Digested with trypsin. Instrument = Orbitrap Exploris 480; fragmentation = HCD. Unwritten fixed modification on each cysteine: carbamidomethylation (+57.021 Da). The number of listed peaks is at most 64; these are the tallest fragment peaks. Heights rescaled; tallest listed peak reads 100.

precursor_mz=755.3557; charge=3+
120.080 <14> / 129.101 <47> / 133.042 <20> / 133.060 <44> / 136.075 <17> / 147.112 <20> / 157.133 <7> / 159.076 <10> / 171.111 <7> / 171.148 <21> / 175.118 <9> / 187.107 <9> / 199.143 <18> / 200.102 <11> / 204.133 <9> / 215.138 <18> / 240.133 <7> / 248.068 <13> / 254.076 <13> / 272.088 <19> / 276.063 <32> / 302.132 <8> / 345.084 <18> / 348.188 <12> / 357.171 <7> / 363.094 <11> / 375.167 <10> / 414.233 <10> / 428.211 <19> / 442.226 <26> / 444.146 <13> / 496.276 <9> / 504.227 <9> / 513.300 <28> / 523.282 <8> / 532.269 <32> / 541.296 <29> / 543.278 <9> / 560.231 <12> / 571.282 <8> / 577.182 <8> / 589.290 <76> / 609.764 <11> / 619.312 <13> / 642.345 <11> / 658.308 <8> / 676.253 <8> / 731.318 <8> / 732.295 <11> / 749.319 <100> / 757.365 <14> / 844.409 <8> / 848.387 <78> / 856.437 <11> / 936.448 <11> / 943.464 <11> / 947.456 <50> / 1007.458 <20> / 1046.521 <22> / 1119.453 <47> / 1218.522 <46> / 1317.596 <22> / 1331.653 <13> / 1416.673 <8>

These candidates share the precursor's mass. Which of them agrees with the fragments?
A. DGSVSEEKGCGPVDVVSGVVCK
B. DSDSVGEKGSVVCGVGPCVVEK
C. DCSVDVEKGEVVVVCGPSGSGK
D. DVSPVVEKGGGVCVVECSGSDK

C fits best. Count the b and y ions that match: 2 for A, 1 for B, 20 for C and 2 for D.

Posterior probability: 99%
Matched peaks:
129.10 y1-H2O
133.04 imm C(cam)
147.11 y1
171.15 VV-CO internal
187.11 y2-NH3
199.14 VV internal
204.13 y2
248.07 a2
276.06 b2
302.13 SVD internal
345.08 b3-H2O
348.19 y4
363.09 b3
375.17 y8++
414.23 VEKG internal
444.15 b4-H2O
532.27 y6
560.23 b10++
571.28 y7-H2O
577.18 b5
589.29 y7
609.76 b11++
676.25 b6
732.30 y8-NH3
749.32 y8
848.39 y9
947.46 y10
1046.52 y11
1119.45 b10
1218.52 b11
1317.60 b12
1331.65 y14